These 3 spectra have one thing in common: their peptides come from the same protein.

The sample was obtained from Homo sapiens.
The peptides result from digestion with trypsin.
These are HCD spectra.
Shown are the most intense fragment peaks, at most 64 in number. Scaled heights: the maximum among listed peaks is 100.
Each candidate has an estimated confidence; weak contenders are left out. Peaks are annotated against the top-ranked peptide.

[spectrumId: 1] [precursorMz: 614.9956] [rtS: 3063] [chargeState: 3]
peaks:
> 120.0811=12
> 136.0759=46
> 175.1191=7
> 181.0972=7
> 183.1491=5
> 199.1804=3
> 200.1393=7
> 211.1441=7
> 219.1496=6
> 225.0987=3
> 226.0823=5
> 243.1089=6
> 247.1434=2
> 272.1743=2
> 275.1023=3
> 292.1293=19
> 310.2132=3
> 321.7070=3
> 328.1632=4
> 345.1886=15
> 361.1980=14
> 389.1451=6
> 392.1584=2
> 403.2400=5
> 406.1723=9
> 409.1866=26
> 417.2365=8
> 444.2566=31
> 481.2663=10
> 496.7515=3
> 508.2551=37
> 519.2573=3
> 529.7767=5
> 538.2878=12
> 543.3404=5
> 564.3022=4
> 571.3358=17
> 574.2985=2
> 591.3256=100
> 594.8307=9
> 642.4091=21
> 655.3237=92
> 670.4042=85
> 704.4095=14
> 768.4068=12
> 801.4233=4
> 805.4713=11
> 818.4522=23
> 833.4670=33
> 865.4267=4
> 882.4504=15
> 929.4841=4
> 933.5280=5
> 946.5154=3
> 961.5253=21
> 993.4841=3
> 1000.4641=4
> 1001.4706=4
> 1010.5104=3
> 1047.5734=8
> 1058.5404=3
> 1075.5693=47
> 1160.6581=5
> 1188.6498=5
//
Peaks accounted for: 175.1191 [y1], 409.1866 [y3], 508.2551 [y4], 655.3237 [y5], 328.1632 [y5^2], 768.4068 [y6], 882.4504 [y7], 1010.5104 [y8], 361.1980 [b3], 571.3358 [b5], 670.4042 [b6], 833.4670 [b7], 417.2365 [b7^2], 961.5253 [b8], 481.2663 [b8^2], 1075.5693 [b9], 538.2878 [b9^2], 1188.6498 [b10], 594.8307 [b10^2], 345.1886 [y3-CH4SO], 392.1584 [y3-NH3], 444.2566 [y4-CH4SO], 591.3256 [y5-CH4SO], 704.4095 [y6-CH4SO], 818.4522 [y7-CH4SO], 865.4267 [y7-NH3], 946.5154 [y8-CH4SO], 993.4841 [y8-NH3], 496.7515 [y8-H2O^2], 1058.5404 [b9-NH3], 529.7767 [b9-NH3^2], 543.3404 [a5], 642.4091 [a6], 805.4713 [a7], 933.5280 [a8], 1047.5734 [a9], 1160.6581 [a10], 183.1491 [PL-CO internal], 211.1441 [PL internal], 219.1496 [FV-CO internal], 243.1089 [QN internal], 247.1434 [FV internal], 292.1293 [YQ internal], 310.2132 [PLV internal], 406.1723 [YQN internal], 519.2573 [YQNI internal], 120.0811 [immonium F], 136.0759 [immonium Y]
Best hit: GFRPLVYQNIFVSM(ox)R
Confidence: 99%
Other candidates: none in contention

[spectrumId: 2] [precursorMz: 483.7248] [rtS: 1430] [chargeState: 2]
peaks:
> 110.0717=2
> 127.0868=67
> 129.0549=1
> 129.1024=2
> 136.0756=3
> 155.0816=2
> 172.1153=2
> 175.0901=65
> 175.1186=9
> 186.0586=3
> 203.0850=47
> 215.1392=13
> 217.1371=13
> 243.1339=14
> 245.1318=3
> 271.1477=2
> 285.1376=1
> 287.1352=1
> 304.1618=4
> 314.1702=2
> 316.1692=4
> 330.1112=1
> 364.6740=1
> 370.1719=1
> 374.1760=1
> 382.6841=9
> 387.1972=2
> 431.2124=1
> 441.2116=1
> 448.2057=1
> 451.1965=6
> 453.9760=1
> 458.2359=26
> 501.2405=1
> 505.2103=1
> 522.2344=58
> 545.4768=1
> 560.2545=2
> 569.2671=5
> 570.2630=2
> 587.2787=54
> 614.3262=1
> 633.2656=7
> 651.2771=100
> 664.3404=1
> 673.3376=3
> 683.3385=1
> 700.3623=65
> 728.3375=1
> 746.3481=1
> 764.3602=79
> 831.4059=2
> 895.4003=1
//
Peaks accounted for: 175.1186 [y1], 304.1618 [y2], 451.1965 [y3], 522.2344 [y4], 651.2771 [y5], 764.3602 [y6], 382.6841 [y6^2], 895.4003 [y7], 448.2057 [y7^2], 203.0850 [b2], 316.1692 [b3], 287.1352 [y2-NH3], 387.1972 [y3-CH4SO], 458.2359 [y4-CH4SO], 505.2103 [y4-NH3], 587.2787 [y5-CH4SO], 633.2656 [y5-H2O], 700.3623 [y6-CH4SO], 746.3481 [y6-H2O], 831.4059 [y7-CH4SO], 175.0901 [a2], 215.1392 [IE-CO internal], 217.1371 [MI-CO internal], 243.1339 [IE internal], 245.1318 [MI internal], 314.1702 [IEA internal], 374.1760 [MIE internal]
Best hit: AMIEAM(ox)ER
Confidence: 99%
Other candidates: none in contention

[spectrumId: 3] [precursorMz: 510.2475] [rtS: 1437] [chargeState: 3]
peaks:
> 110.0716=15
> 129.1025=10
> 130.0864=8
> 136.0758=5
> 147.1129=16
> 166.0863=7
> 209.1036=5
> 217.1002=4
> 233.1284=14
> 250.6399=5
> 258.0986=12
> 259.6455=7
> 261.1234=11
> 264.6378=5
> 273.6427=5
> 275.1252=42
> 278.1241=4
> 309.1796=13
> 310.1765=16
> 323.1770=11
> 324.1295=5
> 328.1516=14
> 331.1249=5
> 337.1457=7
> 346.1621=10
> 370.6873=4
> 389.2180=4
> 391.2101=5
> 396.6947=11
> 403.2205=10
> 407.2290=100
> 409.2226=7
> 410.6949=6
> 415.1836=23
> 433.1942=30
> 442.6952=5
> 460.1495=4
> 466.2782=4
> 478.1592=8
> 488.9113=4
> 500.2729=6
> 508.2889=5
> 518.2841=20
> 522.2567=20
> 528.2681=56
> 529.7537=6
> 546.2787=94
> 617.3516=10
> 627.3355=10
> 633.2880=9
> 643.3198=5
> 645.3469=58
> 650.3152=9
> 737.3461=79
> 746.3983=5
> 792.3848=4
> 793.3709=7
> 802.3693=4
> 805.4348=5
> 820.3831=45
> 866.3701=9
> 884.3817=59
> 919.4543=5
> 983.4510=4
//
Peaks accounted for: 147.1129 [y1], 310.1765 [y2], 407.2290 [y3], 522.2567 [y4], 650.3152 [y5], 737.3461 [y6], 884.3817 [y7], 442.6952 [y7^2], 983.4510 [y8], 275.1252 [b2], 346.1621 [b3], 433.1942 [b4], 217.1002 [b4^2], 546.2787 [b5], 273.6427 [b5^2], 645.3469 [b6], 323.1770 [b6^2], 792.3848 [b7], 396.6947 [b7^2], 129.1025 [y1-H2O], 130.0864 [y1-NH3], 389.2180 [y3-H2O], 633.2880 [y5-NH3], 820.3831 [y7-CH4SO], 866.3701 [y7-H2O], 410.6949 [y7-CH4SO^2], 919.4543 [y8-CH4SO], 328.1516 [b3-H2O], 415.1836 [b4-H2O], 528.2681 [b5-H2O], 264.6378 [b5-H2O^2], 627.3355 [b6-H2O], 518.2841 [a5], 617.3516 [a6], 488.9113 [precursor-CH4SO^3], 209.1036 [HA internal], 233.1284 [PY-CO internal], 261.1234 [PY internal], 331.1249 [SQD internal], 409.2226 [HASL internal], 478.1592 [M(ox)SQD internal], 110.0716 [immonium H], 136.0758 [immonium Y]
Best hit: HHASLVM(ox)SQDPYK
Confidence: 99%
Other candidates: none in contention

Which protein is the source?
Guanine nucleotide-binding protein subunit alpha-15 (GNA15, P30679).

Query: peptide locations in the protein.
GFRPLVYQNIFVSMR (77-91), AMIEAMER (92-99), HHASLVMSQDPYK (111-123).

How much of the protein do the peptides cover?
36 of the 374 residues, or 10%.